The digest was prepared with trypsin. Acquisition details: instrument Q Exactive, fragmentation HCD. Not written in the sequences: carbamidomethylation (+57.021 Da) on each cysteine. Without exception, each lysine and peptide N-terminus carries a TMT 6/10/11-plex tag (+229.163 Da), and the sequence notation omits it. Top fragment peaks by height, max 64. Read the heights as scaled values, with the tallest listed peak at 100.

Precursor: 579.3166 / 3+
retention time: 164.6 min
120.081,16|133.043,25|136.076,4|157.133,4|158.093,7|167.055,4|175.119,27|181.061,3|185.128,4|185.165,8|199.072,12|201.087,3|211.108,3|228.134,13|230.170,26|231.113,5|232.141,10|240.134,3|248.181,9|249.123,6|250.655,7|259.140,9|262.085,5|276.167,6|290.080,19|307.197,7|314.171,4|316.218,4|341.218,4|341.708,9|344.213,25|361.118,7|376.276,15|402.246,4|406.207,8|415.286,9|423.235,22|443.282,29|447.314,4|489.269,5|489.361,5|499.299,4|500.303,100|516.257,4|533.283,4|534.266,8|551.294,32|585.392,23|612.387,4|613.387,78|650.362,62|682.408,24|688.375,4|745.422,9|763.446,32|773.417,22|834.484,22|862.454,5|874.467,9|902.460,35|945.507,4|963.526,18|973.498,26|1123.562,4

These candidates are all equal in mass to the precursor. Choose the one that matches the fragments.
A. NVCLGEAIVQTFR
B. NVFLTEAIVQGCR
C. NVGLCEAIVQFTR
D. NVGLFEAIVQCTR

C, NVGLCEAIVQFTR. b and y ions matched in the spectrum: 12 for A, 3 for B, 16 for C and 7 for D.

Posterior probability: 0.99
Assignments:
175.119,y1+
276.167,y2+
423.235,y3+
551.294,y4+
650.362,y5+
763.446,y6+
834.484,y7+
963.526,y8+
1123.562,y9+
344.213,b1+
443.282,b2+
500.303,b3+
613.387,b4+
773.417,b5+
902.460,b6+
973.498,b7+
158.093,y1-NH3+
259.140,y2-NH3+
406.207,y3-NH3+
533.283,y4-H2O+
534.266,y4-NH3+
945.507,y8-H2O+
316.218,a1+
415.286,a2+
585.392,a4+
745.422,a5+
874.467,a6+
157.133,int AI-CO
185.128,int AI
201.087,int EA
228.134,int VQ
231.113,int FT-H2O
249.123,int FT
262.085,int CE-CO
290.080,int CE
314.171,int EAI
341.218,int IVQ
361.118,int CEA
120.081,immonium F
133.043,immonium C(cam)
230.170,tag ion